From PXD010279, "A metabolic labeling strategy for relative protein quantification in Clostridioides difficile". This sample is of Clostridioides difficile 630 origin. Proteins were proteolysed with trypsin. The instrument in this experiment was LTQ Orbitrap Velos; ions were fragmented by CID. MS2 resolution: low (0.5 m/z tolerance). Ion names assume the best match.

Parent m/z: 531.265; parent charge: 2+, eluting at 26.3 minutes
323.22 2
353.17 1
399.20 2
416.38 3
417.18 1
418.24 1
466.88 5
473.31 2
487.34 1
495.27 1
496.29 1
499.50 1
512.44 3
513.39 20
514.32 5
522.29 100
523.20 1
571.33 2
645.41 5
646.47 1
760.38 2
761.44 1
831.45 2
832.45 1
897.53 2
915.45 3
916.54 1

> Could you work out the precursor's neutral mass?
(m/z − 1.00728) × 2 = 1060.515 Da.

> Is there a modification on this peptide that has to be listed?
No modification to report.

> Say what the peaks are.
522.29 (precursor-H2O++) | 513.39 (y4-H2O) | 645.41 (y5) | 466.88 (y8++) | 416.38 (y7++) | 323.22 (y5++) | 831.45 (y7) | 418.24 (y3) | 832.45 (y7 M+1) | 646.47 (y5 M+1)

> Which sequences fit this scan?
ETADNLRDK (near certain, 99%)

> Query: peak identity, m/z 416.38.
m/z: 416.38 | Ion: y7++ | Description: the last 7 residues (ADNLRDK), charge 2+